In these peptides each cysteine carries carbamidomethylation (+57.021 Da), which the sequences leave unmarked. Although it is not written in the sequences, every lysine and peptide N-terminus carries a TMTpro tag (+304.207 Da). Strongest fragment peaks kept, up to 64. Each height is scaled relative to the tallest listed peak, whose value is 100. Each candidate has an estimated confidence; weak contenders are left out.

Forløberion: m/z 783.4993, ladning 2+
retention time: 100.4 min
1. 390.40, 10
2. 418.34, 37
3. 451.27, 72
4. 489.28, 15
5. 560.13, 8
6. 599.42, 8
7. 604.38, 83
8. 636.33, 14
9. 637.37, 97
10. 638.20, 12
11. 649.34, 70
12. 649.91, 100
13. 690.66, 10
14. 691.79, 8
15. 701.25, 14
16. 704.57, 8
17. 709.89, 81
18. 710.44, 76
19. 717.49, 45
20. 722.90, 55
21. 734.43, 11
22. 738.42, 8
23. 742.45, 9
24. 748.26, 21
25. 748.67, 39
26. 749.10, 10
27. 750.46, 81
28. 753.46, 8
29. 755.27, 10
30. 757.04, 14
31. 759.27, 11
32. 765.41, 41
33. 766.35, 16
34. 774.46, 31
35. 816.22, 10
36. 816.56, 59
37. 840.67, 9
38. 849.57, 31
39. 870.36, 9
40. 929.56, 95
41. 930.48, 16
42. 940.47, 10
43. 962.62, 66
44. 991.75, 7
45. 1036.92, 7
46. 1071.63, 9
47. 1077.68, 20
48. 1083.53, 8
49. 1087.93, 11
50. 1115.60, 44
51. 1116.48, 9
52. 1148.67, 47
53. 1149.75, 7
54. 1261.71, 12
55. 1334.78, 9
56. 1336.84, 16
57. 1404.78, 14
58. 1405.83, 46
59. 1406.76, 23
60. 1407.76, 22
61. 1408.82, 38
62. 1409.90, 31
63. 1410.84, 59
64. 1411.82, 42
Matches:
#1 LADLVLWK (prob. 95%)
Modifications: only the fixed ones; Molecular formula: C63[13C]14H126N12[15N]4O17; Calculated mass: 1564.9838 Da; Explained intensity: 46%; Bonds covered: 7 of 7; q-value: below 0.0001; Observed mass: 1564.984 Da; Residues the ladder does not order: none
Fragment assignments:
a1 390.40
b1 418.34
y1 451.27
b2 489.28
b3 604.38
y2 637.37
y2 M+1 638.20
b4 717.49
y3 750.46
prec-18^2 774.46
b5 816.56
y4 849.57
b6 929.56
b6 M+1 930.48
y5 962.62
y6 1077.68
b7 1115.60
b7 M+1 1116.48
y7 1148.67
y7 M+1 1149.75

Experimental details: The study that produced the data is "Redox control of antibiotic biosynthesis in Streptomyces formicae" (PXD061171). The sample is from Streptomyces formicae. Conditions of this sample: material: whole-cell biomass; medium: SFM agar; time: 5 days growth. The peptides come from proteins digested with trypsin. Acquisition details: instrument Orbitrap Eclipse, fragmentation CID. Low-resolution MS/MS; allow 0.5 m/z on fragment masses.